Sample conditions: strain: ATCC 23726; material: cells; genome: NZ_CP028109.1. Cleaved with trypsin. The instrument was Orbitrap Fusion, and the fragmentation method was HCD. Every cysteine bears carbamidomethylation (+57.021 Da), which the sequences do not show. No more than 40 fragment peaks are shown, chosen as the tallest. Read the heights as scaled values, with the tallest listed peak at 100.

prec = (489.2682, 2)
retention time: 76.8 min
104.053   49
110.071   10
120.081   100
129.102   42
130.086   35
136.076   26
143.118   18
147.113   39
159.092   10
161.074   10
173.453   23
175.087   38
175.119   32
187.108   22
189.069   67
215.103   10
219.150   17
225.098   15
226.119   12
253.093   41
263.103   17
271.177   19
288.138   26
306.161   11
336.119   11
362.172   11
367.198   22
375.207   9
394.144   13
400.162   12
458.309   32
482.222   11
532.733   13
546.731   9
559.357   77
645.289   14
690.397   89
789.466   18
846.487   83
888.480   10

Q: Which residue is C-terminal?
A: R, that is, arginine.

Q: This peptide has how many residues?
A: Length: 9 residues.

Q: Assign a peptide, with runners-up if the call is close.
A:
1. MGVMTGIIR (99%)

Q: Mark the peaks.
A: {"104.053": "imm M", "161.074": "a2", "175.119": "y1", "189.069": "b2", "271.177": "y2-NH3", "288.138": "b3", "458.309": "y4", "559.357": "y5", "690.397": "y6", "789.466": "y7", "846.487": "y8"}

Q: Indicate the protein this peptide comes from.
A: AAA-ATPase-like domain-containing protein (HMPREF0397_0320, D5RAT5), residues 211 to 219.

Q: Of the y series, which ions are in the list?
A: y1, y4, y5, y6, y7 and y8.